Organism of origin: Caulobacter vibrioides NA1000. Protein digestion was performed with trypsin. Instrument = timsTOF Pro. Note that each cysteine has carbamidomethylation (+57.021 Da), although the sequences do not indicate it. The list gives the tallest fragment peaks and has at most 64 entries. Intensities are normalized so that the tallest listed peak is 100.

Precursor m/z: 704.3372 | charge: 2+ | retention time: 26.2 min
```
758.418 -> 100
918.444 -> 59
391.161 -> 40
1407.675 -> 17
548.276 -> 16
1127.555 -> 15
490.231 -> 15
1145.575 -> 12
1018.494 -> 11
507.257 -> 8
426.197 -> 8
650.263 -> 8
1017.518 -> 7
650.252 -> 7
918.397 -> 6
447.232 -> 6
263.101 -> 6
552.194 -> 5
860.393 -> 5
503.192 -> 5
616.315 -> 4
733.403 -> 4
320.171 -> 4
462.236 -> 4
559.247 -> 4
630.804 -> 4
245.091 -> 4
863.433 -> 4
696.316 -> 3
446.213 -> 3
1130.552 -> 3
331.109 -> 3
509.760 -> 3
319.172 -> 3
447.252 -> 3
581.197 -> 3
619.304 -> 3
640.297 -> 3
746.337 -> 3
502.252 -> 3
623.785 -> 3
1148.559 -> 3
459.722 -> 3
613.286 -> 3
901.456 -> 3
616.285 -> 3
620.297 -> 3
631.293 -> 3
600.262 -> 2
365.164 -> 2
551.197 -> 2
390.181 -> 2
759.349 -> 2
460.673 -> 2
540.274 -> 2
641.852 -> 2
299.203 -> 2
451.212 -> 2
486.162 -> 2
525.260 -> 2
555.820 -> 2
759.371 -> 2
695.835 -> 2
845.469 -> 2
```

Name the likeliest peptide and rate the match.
{"FDQVCPLTQGSR": 0.99}

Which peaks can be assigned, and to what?
245.09 b2-H2O, 263.10 b2, 319.17 y3, 391.16 b3, 447.23 y4, 451.21 y8-NH3^2, 459.72 y8^2, 462.24 a4, 490.23 b4, 503.19 int. DQVC, 548.28 y5, 630.80 y11^2, 650.26 b5, 695.84 parent-NH3^2, 758.42 y7, 860.39 b7, 918.44 y8, 1017.52 y9, 1127.56 y10-H2O, 1145.58 y10, 1407.68 parent

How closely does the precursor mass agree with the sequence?
m/z calculated: 704.3379. Resulting error: -1.0 ppm.

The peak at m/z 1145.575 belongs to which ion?
m/z 1145.575 is due to y10, that is, the last 10 residues (QVCPLTQGSR), charge 1+.

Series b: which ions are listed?
b2, b3, b4, b5 and b7.

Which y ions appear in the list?
y3, y4, y5, y7, y8, y9, y10 and y11.